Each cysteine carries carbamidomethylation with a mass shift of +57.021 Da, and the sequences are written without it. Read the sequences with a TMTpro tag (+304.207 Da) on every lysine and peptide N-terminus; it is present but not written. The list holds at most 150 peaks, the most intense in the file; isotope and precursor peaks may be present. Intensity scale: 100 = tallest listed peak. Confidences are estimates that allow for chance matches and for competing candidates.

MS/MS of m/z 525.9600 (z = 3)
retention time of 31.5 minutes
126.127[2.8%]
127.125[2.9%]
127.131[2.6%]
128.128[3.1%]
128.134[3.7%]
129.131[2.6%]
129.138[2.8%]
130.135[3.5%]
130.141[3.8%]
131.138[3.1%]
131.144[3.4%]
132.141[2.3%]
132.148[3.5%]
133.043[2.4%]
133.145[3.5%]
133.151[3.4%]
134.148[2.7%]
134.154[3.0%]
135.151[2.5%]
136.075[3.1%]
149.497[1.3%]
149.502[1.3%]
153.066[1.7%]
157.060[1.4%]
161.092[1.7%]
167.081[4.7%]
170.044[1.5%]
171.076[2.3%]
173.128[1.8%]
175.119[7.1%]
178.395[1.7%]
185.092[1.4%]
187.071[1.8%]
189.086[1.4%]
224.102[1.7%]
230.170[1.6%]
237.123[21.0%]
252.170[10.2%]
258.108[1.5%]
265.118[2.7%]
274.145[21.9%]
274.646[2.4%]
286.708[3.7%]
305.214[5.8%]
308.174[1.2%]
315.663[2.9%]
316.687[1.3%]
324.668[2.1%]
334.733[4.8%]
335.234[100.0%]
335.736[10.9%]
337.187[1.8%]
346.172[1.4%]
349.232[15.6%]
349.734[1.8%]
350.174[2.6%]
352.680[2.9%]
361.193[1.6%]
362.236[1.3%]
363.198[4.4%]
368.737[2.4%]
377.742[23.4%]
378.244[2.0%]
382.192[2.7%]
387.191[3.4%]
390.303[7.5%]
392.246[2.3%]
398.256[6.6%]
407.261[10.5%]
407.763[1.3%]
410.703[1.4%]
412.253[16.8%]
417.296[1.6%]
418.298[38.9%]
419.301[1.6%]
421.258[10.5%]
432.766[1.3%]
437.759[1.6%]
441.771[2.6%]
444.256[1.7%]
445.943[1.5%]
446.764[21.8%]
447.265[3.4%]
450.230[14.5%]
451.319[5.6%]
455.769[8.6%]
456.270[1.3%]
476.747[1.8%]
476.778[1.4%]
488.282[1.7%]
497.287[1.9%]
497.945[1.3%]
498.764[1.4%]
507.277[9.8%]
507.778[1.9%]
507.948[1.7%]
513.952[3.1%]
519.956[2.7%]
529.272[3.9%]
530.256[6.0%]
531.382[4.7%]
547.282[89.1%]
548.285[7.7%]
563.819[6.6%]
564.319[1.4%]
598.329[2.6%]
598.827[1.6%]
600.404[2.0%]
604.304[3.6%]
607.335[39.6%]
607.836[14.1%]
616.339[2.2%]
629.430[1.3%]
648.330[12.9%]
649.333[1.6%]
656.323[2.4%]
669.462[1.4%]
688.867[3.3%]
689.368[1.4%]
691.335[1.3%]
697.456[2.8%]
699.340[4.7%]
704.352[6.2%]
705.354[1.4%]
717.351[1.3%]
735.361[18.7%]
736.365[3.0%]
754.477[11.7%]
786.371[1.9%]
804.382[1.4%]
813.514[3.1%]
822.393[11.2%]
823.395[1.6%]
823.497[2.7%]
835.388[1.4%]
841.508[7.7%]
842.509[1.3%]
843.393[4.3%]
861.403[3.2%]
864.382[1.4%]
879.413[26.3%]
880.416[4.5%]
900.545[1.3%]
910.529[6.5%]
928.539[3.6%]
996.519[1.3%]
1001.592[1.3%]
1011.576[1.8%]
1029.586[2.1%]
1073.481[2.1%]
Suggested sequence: IIS[-18.0106]PGSSTPSSTR
Estimated probability: 90%
Matched intensity: 48%; Backbone bonds with an ion: 11 of 12; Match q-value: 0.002; Precursor neutral mass: 1574.858 Da
What each peak is: 126.127 [tag reporter], 127.125 [tag reporter], 127.131 [tag reporter], 128.128 [tag reporter], 128.134 [tag reporter], 129.131 [tag reporter], 129.138 [tag reporter], 130.135 [tag reporter], 130.141 [tag reporter], 131.138 [tag reporter], 131.144 [tag reporter], 132.141 [tag reporter], 132.148 [tag reporter], 133.145 [tag reporter], 133.151 [tag reporter], 134.148 [tag reporter], 134.154 [tag reporter], 135.151 [tag reporter], 161.092 [int(ST-CO)], 167.081 [int(S[-18.0106]P)], 171.076 [int(ST-H2O)], 175.119 [y1+], 185.092 [int(PS)], 189.086 [int(ST)], 224.102 [int(S[-18.0106]PG)], 274.145 [y5++], 274.646 [y5++ M+1], 305.214 [tag ion], 315.663 [y6-H2O++], 324.668 [y6++], 337.187 [int(IS[-18.0106]PG)], 346.172 [y3-NH3+], 363.198 [y3+], 390.303 [a1+], 418.298 [b1+], 419.301 [b1+ M+1], 450.230 [y4+], 519.956 [p-H2O+++], 529.272 [y5-H2O+], 530.256 [y5-NH3+], 531.382 [b2+], 547.282 [y5+], 548.285 [y5+ M+1], 600.404 [b3+], 648.330 [y6+], 649.333 [y6+ M+1], 669.462 [a4+], 697.456 [b4+], 717.351 [y7-H2O+], 735.361 [y7+], 736.365 [y7+ M+1], 754.477 [b5+], 804.382 [y8-H2O+], 813.514 [a6+], 822.393 [y8+], 823.395 [y8+ M+1], 823.497 [b6-H2O+], 841.508 [b6+], 842.509 [b6+ M+1], 861.403 [y9-H2O+], 879.413 [y9+], 880.416 [y9+ M+1], 900.545 [a7+], 910.529 [b7-H2O+], 928.539 [b7+], 1001.592 [a8+], 1011.576 [b8-H2O+], 1029.586 [b8+]

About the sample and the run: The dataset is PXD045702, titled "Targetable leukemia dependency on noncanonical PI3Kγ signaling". Organism: Homo sapiens. The sample: extract: phosphopeptide enrichment (Fe-NTA). Cleaved with trypsin. These are HCD spectra acquired on Orbitrap Fusion Lumos.